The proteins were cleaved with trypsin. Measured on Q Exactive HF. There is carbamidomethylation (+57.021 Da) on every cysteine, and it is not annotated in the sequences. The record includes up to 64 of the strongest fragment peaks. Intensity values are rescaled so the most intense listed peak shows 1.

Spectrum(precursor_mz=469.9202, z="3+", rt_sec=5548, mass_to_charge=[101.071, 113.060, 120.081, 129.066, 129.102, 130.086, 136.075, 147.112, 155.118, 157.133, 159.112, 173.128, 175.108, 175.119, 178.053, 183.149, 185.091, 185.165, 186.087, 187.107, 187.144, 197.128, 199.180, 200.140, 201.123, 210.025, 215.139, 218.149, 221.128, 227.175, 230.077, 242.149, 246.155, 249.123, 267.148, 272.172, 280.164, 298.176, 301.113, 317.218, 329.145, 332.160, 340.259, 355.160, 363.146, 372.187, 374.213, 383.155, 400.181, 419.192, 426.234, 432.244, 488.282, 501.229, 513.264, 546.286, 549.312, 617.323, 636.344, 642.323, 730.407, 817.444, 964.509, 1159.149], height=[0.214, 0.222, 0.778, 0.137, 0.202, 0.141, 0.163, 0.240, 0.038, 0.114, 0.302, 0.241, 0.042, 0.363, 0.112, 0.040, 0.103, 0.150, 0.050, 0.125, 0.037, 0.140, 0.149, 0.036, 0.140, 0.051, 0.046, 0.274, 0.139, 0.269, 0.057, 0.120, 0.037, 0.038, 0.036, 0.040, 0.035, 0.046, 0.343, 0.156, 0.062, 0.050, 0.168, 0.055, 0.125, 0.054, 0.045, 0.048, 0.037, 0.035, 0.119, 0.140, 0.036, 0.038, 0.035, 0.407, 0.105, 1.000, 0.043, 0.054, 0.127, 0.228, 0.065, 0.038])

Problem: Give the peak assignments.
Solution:
mz,ion
147.112,y1
218.149,y2
317.218,y3
159.112,y3++
432.244,y4
546.286,y5
617.323,y6
730.407,y7
817.444,y8
964.509,y9
129.066,b2
242.149,b3
129.102,y1-H2O
130.086,y1-NH3
200.140,y2-H2O
201.123,y2-NH3
426.234,b5-H2O
101.071,a2
186.087,internal AN
187.144,internal LT-CO
197.128,internal LT-H2O
215.139,internal LT
221.128,internal TF-CO
230.077,internal ND
249.123,internal TF
301.113,internal AND
329.145,internal NDV
400.181,internal ANDV
120.081,F immonium

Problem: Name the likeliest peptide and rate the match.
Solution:
1. GALTTFSIANDVAK: confident